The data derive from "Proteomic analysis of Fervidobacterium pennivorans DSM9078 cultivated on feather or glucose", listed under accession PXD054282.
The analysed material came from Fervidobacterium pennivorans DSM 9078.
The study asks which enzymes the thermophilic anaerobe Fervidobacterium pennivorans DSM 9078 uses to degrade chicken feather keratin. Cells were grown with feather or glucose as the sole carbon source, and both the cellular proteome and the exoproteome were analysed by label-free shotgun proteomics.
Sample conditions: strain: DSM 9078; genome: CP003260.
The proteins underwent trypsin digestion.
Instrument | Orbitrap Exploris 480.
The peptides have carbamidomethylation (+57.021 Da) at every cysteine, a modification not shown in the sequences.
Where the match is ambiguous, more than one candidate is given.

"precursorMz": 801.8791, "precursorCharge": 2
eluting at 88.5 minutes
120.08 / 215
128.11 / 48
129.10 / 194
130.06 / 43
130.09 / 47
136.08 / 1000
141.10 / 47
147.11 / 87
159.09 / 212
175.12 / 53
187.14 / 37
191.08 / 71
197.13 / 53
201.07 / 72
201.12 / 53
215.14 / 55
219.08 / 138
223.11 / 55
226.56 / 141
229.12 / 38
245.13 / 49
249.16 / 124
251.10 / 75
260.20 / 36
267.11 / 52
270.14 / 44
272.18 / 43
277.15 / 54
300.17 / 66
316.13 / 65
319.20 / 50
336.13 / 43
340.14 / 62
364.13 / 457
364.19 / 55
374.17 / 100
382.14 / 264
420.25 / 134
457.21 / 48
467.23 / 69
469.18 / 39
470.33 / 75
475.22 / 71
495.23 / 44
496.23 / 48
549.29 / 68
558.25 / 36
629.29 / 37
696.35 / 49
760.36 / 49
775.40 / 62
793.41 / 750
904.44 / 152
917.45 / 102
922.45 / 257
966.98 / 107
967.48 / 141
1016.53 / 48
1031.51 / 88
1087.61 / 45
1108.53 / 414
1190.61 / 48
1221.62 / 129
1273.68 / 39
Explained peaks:
- y(1) +K, 147.11
- y(3) +TA, 319.20
- y(4) +T, 420.25
- y(5) +E, 549.29
- y(6) +F, 696.35
- y(7) +P, 793.41
- y(8) +E, 922.45
- y(9) +W, 1108.53
- y(10) +L, 1221.62
- b(2) +MS, 219.08
- b(3) +Y, 382.14
- b(4) +L, 495.23
- y(1)-H2O, 129.10
- y(1)-NH3, 130.09
- y(2)-NH3, 201.12
- y(7)-H2O, 775.40
- y(8)-H2O, 904.44
- b(2)-H2O, 201.07
- b(3)-H2O, 364.13
- a(2), 191.08
- a(4), 467.23
- int. SY-CO, 223.11
- int. PF, 245.13
- int. YL-CO, 249.16
- int. SY, 251.10
- int. LW-CO, 272.18
- int. YL, 277.15
- int. LW, 300.17
- int. WE, 316.13
- int. SYL, 364.19
- int. EPF, 374.17
- int. PFET, 475.22
- immonium F, 120.08
- immonium Y, 136.08
- immonium W, 159.09
Top candidate: MSYLWEPFETTAK
ID confidence: 99%
Elemental formula: C75H107N15O22S; Monoisotopic mass: 1601.7436 Da; Precursor mass error: +0.0 ppm; Explained intensity: 77%; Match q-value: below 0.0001; Protein match: Thymidine kinase (tdk, H9UC68); Organism: Fervidobacterium pennivorans; Neutral mass: 1601.744 Da; Order not shown by the fragments: M1-S2, T11-A12